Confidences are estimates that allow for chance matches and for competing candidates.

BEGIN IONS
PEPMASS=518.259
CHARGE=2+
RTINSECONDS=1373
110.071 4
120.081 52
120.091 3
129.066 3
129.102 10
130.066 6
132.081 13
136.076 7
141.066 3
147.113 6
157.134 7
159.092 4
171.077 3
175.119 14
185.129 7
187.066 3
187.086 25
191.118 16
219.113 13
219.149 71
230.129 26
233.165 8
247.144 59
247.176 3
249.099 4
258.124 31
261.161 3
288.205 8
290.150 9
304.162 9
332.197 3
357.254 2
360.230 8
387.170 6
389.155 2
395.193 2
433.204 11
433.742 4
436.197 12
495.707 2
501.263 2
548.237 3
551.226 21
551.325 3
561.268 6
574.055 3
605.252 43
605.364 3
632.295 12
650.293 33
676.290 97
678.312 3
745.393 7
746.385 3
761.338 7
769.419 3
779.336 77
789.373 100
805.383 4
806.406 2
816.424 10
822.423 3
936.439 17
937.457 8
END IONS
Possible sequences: {"VFIAGDEER": "99%"}
Elemental formula: C45H70N12O16
Monoisotopic mass: 1034.5033 Da
Share of listed intensity explained: 54%
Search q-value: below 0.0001
Source protein: Inactive tyrosine-protein kinase 7 (Ptk7, Q8BKG3)
Location: 324-332
Peak annotations:
* 120.081 = imm(F)
* 129.066 = internal-AG
* 157.134 = internal-IA-28
* 175.119 = y1
* 185.129 = internal-IA
* 219.149 = a2
* 233.165 = internal-FI-28
* 247.144 = b2
* 261.161 = internal-FI
* 304.162 = y2
* 332.197 = internal-FIA
* 360.230 = b3
* 395.193 = y7^2
* 433.204 = y3
* 548.237 = y4
* 605.252 = y5
* 676.290 = y6
* 789.373 = y7
* 936.439 = y8

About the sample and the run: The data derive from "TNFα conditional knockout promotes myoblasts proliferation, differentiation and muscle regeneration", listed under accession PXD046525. Species of origin: Mus musculus. Experimental condition: material: primary myoblasts; genotype: floxed control (Tnf flox); time: 2 days differentiation; extract: nuclear protein fraction. Proteolysis was carried out with trypsin. Spectra from Orbitrap Exploris 480, fragmentation method HCD.